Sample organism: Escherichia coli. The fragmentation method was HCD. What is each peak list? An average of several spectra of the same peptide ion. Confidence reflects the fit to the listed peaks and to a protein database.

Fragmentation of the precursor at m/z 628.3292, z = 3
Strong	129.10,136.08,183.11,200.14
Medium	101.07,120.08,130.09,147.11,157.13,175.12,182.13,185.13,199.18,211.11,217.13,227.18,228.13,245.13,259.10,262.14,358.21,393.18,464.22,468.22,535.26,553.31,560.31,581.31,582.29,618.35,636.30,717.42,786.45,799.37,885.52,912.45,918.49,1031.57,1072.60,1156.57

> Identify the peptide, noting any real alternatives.
QVGSNIKPFLYTAAMDK
Probability: 99%

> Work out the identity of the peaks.
147.11 = y(1), 262.14 = y(2), 393.18 = y(3), 464.22 = y(4), 535.26 = y(5), 636.30 = y(6), 799.37 = y(7), 912.45 = y(8), 1156.57 = y(10), 228.13 = b(2), 129.10 = y(1)-H2O, 130.09 = y(1)-NH3, 211.11 = b(2)-NH3, 468.22 = b(5)-H2O, 581.31 = b(6)-H2O, 582.29 = b(6)-NH3, 101.07 = a(1), 200.14 = a(2), 217.13 = int PF-CO, 245.13 = int PF, 259.10 = int GSN, 358.21 = int PFL, 120.08 = F immonium, 136.08 = Y immonium